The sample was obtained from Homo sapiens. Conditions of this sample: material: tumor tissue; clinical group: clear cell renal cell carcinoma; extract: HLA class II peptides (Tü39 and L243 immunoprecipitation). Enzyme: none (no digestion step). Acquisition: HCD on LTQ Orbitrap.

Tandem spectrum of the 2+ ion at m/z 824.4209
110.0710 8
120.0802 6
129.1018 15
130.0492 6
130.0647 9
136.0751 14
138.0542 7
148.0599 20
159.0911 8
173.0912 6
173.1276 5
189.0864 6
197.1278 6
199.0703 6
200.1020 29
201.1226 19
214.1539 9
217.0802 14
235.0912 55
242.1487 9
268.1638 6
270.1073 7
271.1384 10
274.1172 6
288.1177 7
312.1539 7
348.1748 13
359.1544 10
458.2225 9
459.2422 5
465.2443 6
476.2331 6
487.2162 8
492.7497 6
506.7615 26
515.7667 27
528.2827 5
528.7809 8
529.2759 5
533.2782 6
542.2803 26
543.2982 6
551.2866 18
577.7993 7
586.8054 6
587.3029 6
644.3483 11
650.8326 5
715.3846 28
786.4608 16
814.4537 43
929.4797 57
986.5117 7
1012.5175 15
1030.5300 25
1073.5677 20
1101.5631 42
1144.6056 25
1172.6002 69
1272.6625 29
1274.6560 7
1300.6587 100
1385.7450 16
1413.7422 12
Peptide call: LRSWTAVDTAAQISE
Confidence in the match: high, 99%
Modified residues: none | Chemical formula: C71H114N20O25 | Error: +0.5 ppm | Protein match: HLA class I histocompatibility antigen, alpha chain E (HLA-E, P13747) | Protein positions: 151-165 | Organism: Homo sapiens | Order not fixed by the main ion series: L1-W4
Explained peaks: 148.0599 -> y1, 235.0912 -> y2, 348.1748 -> y3, 476.2331 -> y4, 543.2982 -> b4, 644.3483 -> b5, 715.3846 -> b6, 814.4537 -> b7, 929.4797 -> b8, 465.2443 -> b8++, 1030.5300 -> b9, 515.7667 -> b9++, 1101.5631 -> b10, 551.2866 -> b10++, 1172.6002 -> b11, 586.8054 -> b11++, 1300.6587 -> b12, 650.8326 -> b12++, 1413.7422 -> b13, 130.0492 -> y1-H2O, 217.0802 -> y2-H2O, 458.2225 -> y4-H2O, 1012.5175 -> b9-H2O, 506.7615 -> b9-H2O++, 542.2803 -> b10-H2O++, 577.7993 -> b11-H2O++, 786.4608 -> a7, 1073.5677 -> a10, 1144.6056 -> a11, 1272.6625 -> a12, 1385.7450 -> a13, 173.0912 -> int(TA), 173.1276 -> int(IS-CO), 200.1020 -> int(AQ), 201.1226 -> int(IS), 214.1539 -> int(QI-CO), 242.1487 -> int(QI), 270.1073 -> int(DTA-H2O), 271.1384 -> int(AAQ), 274.1172 -> int(SW), 288.1177 -> int(DTA), 359.1544 -> int(DTAA), 159.0911 -> imm W, 587.3029 -> b11++ M+1